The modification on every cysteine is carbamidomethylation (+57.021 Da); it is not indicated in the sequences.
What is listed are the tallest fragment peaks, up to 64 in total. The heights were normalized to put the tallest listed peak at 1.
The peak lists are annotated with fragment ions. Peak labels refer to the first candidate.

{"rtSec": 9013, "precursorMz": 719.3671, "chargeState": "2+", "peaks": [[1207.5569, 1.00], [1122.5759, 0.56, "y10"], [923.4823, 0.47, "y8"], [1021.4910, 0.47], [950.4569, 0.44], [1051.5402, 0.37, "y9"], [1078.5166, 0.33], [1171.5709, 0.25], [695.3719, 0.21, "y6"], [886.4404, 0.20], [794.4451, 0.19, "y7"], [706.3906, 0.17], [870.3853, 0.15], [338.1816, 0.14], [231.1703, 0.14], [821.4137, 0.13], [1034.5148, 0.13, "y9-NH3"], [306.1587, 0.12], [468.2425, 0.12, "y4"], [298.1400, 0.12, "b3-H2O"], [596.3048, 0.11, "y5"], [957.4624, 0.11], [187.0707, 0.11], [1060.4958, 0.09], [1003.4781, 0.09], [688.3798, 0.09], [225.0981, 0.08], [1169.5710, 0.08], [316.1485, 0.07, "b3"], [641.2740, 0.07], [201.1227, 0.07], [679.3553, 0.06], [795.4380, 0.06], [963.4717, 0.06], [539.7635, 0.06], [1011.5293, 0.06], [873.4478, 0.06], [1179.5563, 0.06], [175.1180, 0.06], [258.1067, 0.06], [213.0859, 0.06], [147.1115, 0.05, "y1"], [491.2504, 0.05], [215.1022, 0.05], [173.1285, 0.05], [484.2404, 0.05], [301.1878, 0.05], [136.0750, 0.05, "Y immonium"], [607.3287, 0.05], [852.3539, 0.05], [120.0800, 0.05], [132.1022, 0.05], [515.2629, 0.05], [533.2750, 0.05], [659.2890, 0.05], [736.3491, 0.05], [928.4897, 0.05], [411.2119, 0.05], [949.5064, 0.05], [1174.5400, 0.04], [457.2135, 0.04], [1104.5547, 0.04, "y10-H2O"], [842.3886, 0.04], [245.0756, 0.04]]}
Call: N(+0.98)SIAQEVVQSAYK
Chance of being right: 95%
PTMs: deamidation on N1
Calculated mass: 1436.7147 Da
Precursor error: +3.4 ppm
Backbone bonds with an ion: 8 of 12

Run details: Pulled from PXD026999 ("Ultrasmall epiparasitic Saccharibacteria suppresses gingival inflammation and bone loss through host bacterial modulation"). Organism(s): Schaalia odontolytica. Sample details: material: cell wall; medium: brain heart infusion (BHI) broth; time: 24 h growth; extract: mutanolysin-released cell wall proteins. Proteins were digested with trypsin. The measurements were made on Orbitrap Fusion.